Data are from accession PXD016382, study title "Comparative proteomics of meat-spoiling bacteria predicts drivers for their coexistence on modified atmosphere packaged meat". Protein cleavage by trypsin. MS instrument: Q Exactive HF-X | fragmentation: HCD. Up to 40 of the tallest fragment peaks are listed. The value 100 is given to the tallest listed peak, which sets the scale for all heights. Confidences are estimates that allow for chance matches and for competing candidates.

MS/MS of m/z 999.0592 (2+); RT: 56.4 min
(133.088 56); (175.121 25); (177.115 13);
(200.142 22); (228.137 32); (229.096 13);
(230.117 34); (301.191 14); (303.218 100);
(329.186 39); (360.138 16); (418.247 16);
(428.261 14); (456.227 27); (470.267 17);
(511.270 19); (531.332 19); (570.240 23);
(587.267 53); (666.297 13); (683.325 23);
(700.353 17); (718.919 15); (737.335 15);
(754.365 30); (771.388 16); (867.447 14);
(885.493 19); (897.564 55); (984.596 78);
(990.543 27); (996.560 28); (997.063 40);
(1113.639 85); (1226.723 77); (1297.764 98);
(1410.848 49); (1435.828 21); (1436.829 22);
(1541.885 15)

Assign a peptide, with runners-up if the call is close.
NLNNMLALESPVAVIDKR
Reliability: high, 99%

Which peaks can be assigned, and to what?
y_1+ = 175.121 | a_2+ = 200.142 | b_2+ = 228.137 | int. NN = 229.096 | y_2+ = 303.218 | int. NNM = 360.138 | y_3+ = 418.247 | b_4+ = 456.227 | y_4+ = 531.332 | b_5-NH3+ = 570.240 | b_5+ = 587.267 | b_6-NH3+ = 683.325 | b_6+ = 700.353 | b_7-NH3+ = 754.365 | b_7+ = 771.388 | b_8-NH3+ = 867.447 | y_16++ = 885.493 | y_8+ = 897.564 | y_9+ = 984.596 | precursor-NH3++ = 990.543 | y_10+ = 1113.639 | y_11+ = 1226.723 | y_12+ = 1297.764 | y_13+ = 1410.848 | y_14+ = 1541.885

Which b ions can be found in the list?
b2, b4, b5, b6 and b7.

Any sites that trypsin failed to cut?
1 skipped, after K17.

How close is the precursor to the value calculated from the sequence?
The calculated m/z equals 999.0460; accordingly, the error equals +13.2 ppm.

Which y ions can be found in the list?
y1, y2, y3, y4, y8, y9, y10, y11, y12, y13, y14 and y16.